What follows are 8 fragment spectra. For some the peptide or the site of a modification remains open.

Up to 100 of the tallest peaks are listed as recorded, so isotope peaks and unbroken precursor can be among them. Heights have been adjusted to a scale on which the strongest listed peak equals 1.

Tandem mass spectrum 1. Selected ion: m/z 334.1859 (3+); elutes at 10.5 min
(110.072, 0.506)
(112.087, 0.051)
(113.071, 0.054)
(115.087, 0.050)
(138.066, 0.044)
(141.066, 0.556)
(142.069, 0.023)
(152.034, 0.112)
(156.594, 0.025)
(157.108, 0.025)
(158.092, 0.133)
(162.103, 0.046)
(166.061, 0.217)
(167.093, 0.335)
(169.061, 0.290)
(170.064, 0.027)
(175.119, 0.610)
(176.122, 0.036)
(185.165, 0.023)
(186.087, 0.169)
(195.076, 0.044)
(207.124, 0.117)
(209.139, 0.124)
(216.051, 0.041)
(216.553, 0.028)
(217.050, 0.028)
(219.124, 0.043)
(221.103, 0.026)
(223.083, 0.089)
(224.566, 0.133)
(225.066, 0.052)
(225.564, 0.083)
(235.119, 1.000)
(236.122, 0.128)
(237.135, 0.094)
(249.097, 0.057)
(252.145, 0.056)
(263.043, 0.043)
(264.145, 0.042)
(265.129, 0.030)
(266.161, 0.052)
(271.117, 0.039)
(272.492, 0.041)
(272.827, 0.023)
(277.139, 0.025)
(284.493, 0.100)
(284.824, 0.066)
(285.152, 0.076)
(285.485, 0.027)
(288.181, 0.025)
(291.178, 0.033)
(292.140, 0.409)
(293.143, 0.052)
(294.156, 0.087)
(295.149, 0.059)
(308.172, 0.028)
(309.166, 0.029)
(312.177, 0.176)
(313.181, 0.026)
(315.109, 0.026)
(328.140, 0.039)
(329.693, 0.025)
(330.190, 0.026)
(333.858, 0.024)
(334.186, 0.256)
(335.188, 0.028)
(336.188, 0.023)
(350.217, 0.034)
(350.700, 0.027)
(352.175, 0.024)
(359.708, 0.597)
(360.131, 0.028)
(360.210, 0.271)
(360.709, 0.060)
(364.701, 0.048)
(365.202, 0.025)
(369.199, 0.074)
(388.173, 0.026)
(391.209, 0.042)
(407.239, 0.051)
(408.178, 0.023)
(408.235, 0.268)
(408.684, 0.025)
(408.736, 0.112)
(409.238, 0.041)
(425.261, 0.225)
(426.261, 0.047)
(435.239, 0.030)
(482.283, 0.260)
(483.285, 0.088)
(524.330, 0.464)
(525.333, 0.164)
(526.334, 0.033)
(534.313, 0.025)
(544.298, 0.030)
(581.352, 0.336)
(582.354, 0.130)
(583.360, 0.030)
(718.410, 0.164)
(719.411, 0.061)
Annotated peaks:
  175.12 y1
  359.71 y5++
  110.07 H immonium
  524.33 y4
  169.06 b2-NH3
  360.21 y5++ isotope
  408.24 y6++
  334.19 parent+++
  425.26 y3
  312.18 y2
  186.09 b2
  718.41 y5
  525.33 y4 isotope
  158.09 a2
  408.74 y6++ isotope
  719.41 y5 isotope
  360.71 y5++ 2nd isotope
  295.15 y2-NH3
  112.09 R-NH3 immonium
  407.24 int(H[Carbamidomethyl]VI)
  426.26 y3 isotope
  391.21 int(PH[Carbamidomethyl]V)
  272.49 y6+++
  409.24 y6++ 2nd isotope
  176.12 y1 isotope
  350.22 int(VIH)
  526.33 y4 2nd isotope
  544.30 int(H[Carbamidomethyl]VIH)
  265.13 b3-H2O
  170.06 b2-NH3 isotope
  313.18 y2 isotope
  156.59 y2++
  157.11 y1-H2O
  272.83 y6+++ isotope
Putative IDs:
- ANPH[Carbamidomethyl]VIHR [0.50]
- ANPHVIH[Carbamidomethyl]R [0.20]
The fragments leave the site open.
Observed mass: 999.536 Da

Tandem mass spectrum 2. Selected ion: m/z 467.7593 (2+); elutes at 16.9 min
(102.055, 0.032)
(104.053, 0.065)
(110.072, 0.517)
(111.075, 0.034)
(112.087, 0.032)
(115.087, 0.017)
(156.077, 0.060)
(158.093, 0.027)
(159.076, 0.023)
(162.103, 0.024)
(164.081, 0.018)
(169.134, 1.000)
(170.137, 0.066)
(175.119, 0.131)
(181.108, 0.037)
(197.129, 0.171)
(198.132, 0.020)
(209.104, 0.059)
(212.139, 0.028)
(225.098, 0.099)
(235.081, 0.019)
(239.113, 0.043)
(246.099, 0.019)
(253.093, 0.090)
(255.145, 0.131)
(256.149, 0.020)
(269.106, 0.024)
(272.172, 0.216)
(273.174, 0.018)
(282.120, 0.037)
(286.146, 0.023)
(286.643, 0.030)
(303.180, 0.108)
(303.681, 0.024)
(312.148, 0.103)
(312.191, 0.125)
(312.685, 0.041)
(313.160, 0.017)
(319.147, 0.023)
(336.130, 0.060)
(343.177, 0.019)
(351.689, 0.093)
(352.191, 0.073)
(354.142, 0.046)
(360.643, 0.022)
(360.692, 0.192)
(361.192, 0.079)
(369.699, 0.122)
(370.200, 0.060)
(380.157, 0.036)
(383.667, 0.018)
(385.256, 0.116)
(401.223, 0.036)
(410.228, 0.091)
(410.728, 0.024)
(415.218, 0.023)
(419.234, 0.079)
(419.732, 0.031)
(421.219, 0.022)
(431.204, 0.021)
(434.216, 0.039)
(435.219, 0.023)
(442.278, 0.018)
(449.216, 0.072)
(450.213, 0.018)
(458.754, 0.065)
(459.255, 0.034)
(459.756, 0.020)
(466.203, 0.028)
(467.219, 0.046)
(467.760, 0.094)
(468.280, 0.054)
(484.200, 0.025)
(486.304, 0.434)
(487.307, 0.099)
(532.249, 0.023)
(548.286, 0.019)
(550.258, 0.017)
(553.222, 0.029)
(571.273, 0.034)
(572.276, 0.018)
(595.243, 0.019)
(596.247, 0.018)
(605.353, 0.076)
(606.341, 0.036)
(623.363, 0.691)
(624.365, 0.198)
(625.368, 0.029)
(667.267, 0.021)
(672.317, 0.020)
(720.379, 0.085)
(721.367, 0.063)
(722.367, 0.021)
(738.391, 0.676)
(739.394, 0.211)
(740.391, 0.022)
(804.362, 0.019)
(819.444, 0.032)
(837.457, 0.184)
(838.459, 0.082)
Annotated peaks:
  169.13 a2
  623.36 y5
  738.39 y6
  110.07 H immonium
  486.30 y4
  272.17 y2
  739.39 y6 isotope
  624.37 y5 isotope
  360.69 y6-H2O++
  837.46 y7
  197.13 b2
  175.12 y1
  255.15 y2-NH3
  312.19 int(TLP)
  369.70 y6++
  385.26 y3
  303.18 y5-H2O++
  225.10 int(DH-CO)
  487.31 y4 isotope
  467.76 parent++
  410.23 y7-H2O++
  253.09 int(DH)
  720.38 y6-H2O
  838.46 y7 isotope
  361.19 y6-H2O++ isotope
  419.23 y7++
  605.35 y5-H2O
  449.22 b4
  170.14 a2 isotope
  458.75 parent-H2O++
  721.37 y6-NH3
  336.13 int(DHT-H2O)
  370.20 y6++ isotope
  354.14 int(DHT)
  239.11 int(HT)
  606.34 y5-NH3
  111.08 H immonium isotope
  459.26 parent-H2O++ isotope
  819.44 y7-H2O
  112.09 R-NH3 immonium
  419.73 y7++ isotope
  625.37 y5 2nd isotope
  158.09 y1-NH3
  303.68 y5-H2O++ isotope
  410.73 y7-H2O++ isotope
  532.25 b5-H2O
  740.39 y6 2nd isotope
  421.22 a4
  431.20 b4-H2O
  722.37 y6-NH3 isotope
  459.76 parent-H2O++ 2nd isotope
  198.13 b2 isotope
  256.15 y2-NH3 isotope
  273.17 y2 isotope
  550.26 b5
Putative IDs:
- PVDHTLPR [0.99]
Observed mass: 933.504 Da
Residues whose order the peaks leave open: none

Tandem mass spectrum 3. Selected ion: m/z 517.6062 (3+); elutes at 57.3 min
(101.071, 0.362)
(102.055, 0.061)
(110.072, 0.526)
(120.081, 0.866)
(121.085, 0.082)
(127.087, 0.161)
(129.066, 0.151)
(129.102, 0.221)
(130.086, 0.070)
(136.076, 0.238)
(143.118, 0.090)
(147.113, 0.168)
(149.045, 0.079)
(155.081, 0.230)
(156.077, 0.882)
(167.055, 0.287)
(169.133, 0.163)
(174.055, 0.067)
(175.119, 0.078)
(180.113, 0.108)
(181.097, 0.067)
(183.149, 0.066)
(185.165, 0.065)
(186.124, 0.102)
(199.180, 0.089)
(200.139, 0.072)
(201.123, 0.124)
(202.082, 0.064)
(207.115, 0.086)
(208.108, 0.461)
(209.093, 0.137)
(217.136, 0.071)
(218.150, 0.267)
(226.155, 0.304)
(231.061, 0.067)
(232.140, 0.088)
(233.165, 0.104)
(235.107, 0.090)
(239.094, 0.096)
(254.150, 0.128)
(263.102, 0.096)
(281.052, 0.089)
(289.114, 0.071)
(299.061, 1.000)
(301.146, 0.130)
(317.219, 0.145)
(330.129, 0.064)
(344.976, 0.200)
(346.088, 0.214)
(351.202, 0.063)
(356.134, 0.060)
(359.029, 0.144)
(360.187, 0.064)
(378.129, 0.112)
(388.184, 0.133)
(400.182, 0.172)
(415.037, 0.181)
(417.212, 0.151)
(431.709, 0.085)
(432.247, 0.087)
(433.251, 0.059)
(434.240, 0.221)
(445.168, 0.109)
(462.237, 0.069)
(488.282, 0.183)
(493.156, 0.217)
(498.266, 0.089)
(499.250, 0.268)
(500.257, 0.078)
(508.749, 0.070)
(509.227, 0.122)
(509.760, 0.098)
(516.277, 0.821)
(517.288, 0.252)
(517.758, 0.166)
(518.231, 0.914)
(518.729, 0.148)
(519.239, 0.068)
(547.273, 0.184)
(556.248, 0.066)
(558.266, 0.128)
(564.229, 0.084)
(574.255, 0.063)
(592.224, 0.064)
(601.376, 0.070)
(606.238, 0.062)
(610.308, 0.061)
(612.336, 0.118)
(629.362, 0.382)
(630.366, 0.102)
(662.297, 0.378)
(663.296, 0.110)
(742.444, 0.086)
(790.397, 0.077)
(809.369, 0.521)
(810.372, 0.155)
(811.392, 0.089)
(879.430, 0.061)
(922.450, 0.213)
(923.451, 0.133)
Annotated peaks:
  120.08 F immonium
  809.37 y7
  629.36 b6
  662.30 y6
  499.25 b5-NH3
  218.15 y2
  129.10 y1-H2O
  493.16 int(FDDD)
  346.09 int(DDD)
  922.45 y8
  547.27 y5
  400.18 b4-NH3
  147.11 y1
  810.37 y7 isotope
  417.21 b4
  317.22 y3
  388.18 int(SSNV)
  923.45 y8 isotope
  201.12 y2-NH3
  612.34 b6-NH3
  378.13 int(FDD)
  663.30 y6 isotope
  630.37 b6 isotope
  509.76 y9-NH3++
  498.27 b5-H2O
  432.25 y4
  742.44 b7
  121.09 F immonium isotope
  500.26 b5-NH3 isotope
  200.14 y2-H2O
  289.11 int(SSN)
  130.09 y1-NH3
  330.13 int(DDV)
Putative IDs:
- KSSNVLLFDDDVAK [0.99]
Observed mass: 1549.797 Da
Residues whose order the peaks leave open: K1-N4, V5-L6

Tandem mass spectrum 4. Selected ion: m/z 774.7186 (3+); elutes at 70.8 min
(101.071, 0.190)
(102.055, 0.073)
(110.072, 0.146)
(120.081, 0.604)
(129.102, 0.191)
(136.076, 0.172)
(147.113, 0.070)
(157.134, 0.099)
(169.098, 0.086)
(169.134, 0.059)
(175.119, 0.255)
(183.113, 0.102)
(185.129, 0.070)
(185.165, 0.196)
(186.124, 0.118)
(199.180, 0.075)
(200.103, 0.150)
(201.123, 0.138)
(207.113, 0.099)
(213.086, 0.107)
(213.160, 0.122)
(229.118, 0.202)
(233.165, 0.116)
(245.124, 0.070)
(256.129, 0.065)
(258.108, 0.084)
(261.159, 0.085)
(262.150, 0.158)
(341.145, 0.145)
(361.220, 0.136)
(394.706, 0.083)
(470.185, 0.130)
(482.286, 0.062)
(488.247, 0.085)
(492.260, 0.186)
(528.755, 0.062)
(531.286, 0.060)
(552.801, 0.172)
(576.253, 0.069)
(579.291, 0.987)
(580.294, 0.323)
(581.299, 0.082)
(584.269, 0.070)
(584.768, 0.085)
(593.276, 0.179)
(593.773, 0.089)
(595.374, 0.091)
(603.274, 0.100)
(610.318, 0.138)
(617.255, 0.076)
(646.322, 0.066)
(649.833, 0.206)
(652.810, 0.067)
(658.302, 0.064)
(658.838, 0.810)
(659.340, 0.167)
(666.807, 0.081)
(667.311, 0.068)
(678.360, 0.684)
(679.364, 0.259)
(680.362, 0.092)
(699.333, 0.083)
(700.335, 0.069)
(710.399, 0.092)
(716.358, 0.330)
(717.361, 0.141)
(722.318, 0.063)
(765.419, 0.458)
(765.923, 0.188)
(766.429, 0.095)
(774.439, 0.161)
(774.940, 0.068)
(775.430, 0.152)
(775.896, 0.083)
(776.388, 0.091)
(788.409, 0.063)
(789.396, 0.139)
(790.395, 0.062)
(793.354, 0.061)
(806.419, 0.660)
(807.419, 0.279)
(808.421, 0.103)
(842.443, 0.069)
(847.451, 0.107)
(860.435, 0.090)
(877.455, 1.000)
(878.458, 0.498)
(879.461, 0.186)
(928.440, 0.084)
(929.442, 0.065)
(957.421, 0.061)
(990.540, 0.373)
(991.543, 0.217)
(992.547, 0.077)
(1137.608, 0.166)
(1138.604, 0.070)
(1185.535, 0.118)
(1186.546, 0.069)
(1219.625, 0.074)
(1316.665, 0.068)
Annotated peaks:
  877.46 y8
  579.29 y5
  678.36 y6
  806.42 y7
  120.08 F immonium
  878.46 y8 isotope
  990.54 y9
  716.36 b6
  580.29 y5 isotope
  807.42 y7 isotope
  679.36 y6 isotope
  175.12 y1
  991.54 y9 isotope
  229.12 b2
  101.07 Q immonium
  492.26 y4
  879.46 y8 2nd isotope
  593.28 b10++
  1137.61 y10
  262.15 y2
  200.10 int(AQ)
  341.15 int(QPD)
  717.36 b6 isotope
  789.40 y7-NH3
  201.12 a2
  361.22 y3
  470.19 int(PDQE)
  1185.54 b10
  233.17 int(FL-CO)
  213.09 int(PD)
  808.42 y7 2nd isotope
  157.13 int(LA-CO)
  680.36 y6 2nd isotope
  860.44 y8-NH3
  593.77 b10++ isotope
  261.16 int(FL)
  488.25 int(SSK[Carbamidomethyl]Q)
  584.77 b10-H2O++ isotope
  928.44 b8
  258.11 int(QE)
  394.71 y7-H2O++
  699.33 b6-NH3
  581.30 y5 2nd isotope
  666.81 b11++
  992.55 y9 2nd isotope
  617.26 int(PDQEF)
  102.06 E immonium
  185.13 int(LA)
  584.27 b10-H2O++
  245.12 y2-NH3
  1138.60 y10 isotope
  1186.55 b10 isotope
  700.34 b6-NH3 isotope
  667.31 b11++ isotope
  929.44 b8 isotope
  788.41 y7-H2O
  528.76 b9++
  790.40 y7-NH3 isotope
Putative IDs:
- LDSSK[Carbamidomethyl]QPDQEFLAQVSMVSR [0.70]
Observed mass: 2321.134 Da

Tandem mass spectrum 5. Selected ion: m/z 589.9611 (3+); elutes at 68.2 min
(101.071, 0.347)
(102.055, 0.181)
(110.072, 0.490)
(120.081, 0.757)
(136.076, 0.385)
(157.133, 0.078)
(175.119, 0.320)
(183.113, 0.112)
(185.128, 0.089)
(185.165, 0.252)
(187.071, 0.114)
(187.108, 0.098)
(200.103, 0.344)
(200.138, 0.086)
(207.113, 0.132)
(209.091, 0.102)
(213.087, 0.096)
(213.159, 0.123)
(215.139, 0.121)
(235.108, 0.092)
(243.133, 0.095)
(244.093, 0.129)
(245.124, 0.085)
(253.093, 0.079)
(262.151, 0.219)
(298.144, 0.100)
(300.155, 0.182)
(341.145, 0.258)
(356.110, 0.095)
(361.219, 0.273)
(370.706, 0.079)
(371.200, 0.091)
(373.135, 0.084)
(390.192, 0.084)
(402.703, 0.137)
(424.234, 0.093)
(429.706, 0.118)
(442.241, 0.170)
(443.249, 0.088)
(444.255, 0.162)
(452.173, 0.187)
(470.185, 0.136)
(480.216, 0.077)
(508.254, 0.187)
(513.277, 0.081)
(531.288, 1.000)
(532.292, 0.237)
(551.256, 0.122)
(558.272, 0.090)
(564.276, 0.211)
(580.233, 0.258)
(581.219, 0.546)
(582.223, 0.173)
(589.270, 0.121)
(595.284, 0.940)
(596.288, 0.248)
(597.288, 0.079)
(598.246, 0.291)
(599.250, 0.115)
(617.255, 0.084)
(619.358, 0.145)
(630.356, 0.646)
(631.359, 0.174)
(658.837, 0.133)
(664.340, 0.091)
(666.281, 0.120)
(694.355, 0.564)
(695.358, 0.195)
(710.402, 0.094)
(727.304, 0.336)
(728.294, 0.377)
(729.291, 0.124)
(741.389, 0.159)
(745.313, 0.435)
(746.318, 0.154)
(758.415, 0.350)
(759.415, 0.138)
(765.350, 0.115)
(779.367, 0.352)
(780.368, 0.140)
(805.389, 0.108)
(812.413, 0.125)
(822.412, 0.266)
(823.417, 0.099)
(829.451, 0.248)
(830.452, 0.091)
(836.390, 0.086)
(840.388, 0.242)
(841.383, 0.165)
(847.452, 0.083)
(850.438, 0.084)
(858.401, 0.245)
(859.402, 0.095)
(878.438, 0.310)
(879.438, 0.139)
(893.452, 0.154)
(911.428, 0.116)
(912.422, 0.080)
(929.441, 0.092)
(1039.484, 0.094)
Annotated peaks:
  120.08 F immonium
  581.22 b5-NH3
  745.31 b6
  728.29 b6-NH3
  101.07 a1
  727.30 b6-H2O
  175.12 y1
  598.25 b5
  361.22 y3
  580.23 b5-H2O
  341.15 b3
  858.40 b7
  840.39 b7-H2O
  262.15 y2
  452.17 b4-NH3
  102.06 E immonium
  582.22 b5-NH3 isotope
  746.32 b6 isotope
  470.19 int(PDQE)
  729.29 b6-NH3 isotope
  599.25 b5 isotope
  209.09 b2-NH3
  859.40 b7 isotope
  245.12 y2-NH3
  617.26 int(PDQEF)
  373.14 int(DQE)
Putative IDs:
- QPDQEFLSQISMVSR selected as M+3 [0.99]
Observed mass: 1766.861 Da (M+3 peak)
Residues whose order the peaks leave open: Q1-D3, Q4-E5, S8-M12

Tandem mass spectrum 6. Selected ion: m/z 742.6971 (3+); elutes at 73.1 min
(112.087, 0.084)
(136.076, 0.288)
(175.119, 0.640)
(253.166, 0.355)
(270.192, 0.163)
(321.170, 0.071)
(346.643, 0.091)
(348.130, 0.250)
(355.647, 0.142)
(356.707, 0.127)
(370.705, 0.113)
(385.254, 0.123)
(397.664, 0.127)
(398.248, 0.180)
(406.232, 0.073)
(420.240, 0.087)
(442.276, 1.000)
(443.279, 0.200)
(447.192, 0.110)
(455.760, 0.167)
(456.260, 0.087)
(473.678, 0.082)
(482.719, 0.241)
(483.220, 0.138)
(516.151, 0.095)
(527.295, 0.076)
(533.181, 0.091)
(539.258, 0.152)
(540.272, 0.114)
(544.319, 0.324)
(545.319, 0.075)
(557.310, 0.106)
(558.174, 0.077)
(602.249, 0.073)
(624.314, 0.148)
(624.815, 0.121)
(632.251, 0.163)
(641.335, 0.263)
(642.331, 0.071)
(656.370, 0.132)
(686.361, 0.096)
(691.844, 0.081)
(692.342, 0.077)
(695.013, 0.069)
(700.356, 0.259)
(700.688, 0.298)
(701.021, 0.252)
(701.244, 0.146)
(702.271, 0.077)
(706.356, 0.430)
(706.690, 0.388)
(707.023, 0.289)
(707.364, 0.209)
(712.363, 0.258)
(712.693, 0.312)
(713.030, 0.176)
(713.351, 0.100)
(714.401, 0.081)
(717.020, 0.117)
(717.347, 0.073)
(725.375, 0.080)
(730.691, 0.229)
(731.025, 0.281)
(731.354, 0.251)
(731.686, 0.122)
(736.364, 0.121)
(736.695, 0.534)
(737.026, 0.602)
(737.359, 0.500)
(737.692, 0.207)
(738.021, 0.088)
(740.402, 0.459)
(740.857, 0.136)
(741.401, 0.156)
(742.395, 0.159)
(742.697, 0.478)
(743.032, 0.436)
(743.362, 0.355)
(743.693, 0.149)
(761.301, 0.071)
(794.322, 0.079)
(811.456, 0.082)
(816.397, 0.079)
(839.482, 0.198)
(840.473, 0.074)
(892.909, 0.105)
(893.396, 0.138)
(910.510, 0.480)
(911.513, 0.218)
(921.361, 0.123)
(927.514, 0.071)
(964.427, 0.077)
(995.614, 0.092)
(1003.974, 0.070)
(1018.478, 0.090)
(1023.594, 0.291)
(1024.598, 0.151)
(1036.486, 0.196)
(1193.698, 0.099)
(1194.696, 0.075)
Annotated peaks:
  442.28 y4
  175.12 y1
  737.03 parent-H2O+++ isotope
  736.70 parent-H2O+++
  737.36 parent-H2O+++ 2nd isotope
  742.70 parent+++
  743.03 parent+++ isotope
  743.36 parent+++ 2nd isotope
  136.08 Y immonium
  712.36 b6-H2O
  737.69 parent-H2O+++ 3rd isotope
  443.28 y4 isotope
  270.19 y2-H2O
  743.69 parent+++ 3rd isotope
  624.31 b11++
  656.37 y6
  385.25 y3
  624.82 b11++ isotope
  540.27 y5-NH3
  557.31 y5
  892.91 b15++
  112.09 R-NH3 immonium
  816.40 y7
Putative IDs:
- LHHENVVALM[Dioxidation]AYC[Carbamidomethyl]VDGPLR [0.85]
Observed mass: 2225.069 Da
Residues whose order the peaks leave open: L1-A11, P17-L18

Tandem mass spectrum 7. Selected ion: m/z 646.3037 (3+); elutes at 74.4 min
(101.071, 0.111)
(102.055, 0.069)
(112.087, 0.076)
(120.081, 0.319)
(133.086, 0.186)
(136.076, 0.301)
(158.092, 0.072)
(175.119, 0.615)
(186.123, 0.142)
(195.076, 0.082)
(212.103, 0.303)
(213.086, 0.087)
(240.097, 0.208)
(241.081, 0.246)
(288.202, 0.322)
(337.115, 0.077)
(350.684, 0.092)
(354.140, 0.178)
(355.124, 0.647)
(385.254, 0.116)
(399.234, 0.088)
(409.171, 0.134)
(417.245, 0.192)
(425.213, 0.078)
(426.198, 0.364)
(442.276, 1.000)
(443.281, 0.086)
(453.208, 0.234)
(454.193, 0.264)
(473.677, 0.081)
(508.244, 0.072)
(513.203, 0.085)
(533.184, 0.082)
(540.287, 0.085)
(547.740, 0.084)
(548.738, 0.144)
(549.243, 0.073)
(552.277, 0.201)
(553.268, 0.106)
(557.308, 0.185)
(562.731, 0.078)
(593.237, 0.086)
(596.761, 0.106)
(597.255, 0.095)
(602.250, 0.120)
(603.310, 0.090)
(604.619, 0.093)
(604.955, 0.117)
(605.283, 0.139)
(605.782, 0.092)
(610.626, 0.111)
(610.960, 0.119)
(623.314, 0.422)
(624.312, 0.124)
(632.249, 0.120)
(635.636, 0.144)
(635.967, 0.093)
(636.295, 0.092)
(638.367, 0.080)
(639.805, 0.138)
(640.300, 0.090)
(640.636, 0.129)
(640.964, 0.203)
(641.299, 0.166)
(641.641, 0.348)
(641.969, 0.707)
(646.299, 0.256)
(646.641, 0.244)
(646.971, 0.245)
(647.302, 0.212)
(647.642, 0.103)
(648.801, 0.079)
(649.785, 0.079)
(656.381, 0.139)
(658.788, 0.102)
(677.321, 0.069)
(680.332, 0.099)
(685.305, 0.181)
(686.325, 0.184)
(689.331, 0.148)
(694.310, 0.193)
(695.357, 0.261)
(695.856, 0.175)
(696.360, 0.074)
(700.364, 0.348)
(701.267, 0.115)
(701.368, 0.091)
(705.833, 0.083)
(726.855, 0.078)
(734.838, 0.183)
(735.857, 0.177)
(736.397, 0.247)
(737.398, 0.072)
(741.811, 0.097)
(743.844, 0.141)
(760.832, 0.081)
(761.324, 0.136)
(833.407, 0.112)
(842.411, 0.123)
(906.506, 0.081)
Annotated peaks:
  442.28 y4
  175.12 y1
  288.20 y2
  136.08 Y immonium
  557.31 y5
  734.84 y13++
  656.38 y6
  639.81 y11-H2O++
  385.25 y3
  443.28 y4 isotope
  638.37 y6-H2O
  648.80 y11++
  112.09 R-NH3 immonium
  158.09 y1-NH3
Putative IDs:
- HDNVTALM[Oxidation]GYC[Carbamidomethyl]VDGPLR selected as M+3 [0.95]
Observed mass: 1935.889 Da (M+3 peak)
Residues whose order the peaks leave open: H1-V4, T5-A6, L7-C11

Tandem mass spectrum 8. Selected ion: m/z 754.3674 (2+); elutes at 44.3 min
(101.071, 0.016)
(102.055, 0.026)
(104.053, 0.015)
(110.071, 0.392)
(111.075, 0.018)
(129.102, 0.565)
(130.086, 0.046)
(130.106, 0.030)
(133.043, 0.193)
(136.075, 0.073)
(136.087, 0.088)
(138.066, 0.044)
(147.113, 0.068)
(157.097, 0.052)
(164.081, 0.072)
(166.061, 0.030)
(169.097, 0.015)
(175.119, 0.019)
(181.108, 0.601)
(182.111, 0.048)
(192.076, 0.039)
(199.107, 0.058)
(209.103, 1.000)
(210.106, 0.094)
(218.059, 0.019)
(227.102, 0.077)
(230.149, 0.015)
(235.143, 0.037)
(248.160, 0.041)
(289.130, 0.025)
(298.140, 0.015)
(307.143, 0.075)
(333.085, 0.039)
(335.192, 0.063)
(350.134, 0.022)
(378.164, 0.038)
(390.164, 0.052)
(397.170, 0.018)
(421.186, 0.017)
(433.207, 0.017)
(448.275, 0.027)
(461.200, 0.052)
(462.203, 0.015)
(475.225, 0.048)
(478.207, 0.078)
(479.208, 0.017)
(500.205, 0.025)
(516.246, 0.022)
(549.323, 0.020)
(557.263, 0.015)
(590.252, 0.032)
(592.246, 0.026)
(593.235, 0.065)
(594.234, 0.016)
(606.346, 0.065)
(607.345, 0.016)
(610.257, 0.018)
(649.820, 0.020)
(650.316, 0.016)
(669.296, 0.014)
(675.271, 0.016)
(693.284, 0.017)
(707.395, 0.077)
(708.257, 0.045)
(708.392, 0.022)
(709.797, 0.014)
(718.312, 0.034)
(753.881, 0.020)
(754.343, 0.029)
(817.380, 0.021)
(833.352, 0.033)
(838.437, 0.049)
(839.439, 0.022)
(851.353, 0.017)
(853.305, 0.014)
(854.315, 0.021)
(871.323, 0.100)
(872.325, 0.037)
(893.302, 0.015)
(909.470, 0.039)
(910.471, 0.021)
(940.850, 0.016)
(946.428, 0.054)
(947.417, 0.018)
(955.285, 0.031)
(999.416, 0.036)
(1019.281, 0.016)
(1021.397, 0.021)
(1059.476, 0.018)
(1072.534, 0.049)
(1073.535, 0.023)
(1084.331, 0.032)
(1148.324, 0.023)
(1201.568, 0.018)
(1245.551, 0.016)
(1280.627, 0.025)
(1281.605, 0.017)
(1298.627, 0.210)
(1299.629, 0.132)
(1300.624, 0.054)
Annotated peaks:
  209.10 b2
  181.11 a2
  110.07 H immonium
  1298.63 y11
  1299.63 y11 isotope
  210.11 b2 isotope
  1300.62 y11 2nd isotope
  1072.53 b10
  182.11 a2 isotope
  102.06 E immonium
  1280.63 y11-H2O
  1073.54 b10 isotope
  649.82 y11++
  175.12 y1
  1201.57 y10
  111.08 H immonium isotope
  1281.61 y11-NH3
  421.19 b4
  650.32 y11++ isotope
  104.05 M immonium
  169.10 int(AP)
Putative IDs:
- HAPDNLRGPNMER selected as M+1 [0.98]
Observed mass: 1506.720 Da (M+1 peak)
Residues whose order the peaks leave open: H1-A2, N5-N10, M11-E12

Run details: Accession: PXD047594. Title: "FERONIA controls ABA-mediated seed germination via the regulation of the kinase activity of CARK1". Source species: Arabidopsis thaliana. IP pull-down proteins on beads denatured in GdmCl, filter-aided trypsin digestion (10 kDa), C18 stage-tip desalting; nanoLC C18 90 min gradient on Q Exactive HF-X, positive DDA top-20 HCD. Experimental condition: material: immunoprecipitated protein; extract: immunoprecipitation, tryptic digest. For digestion, trypsin was used. Fragmentation by HCD.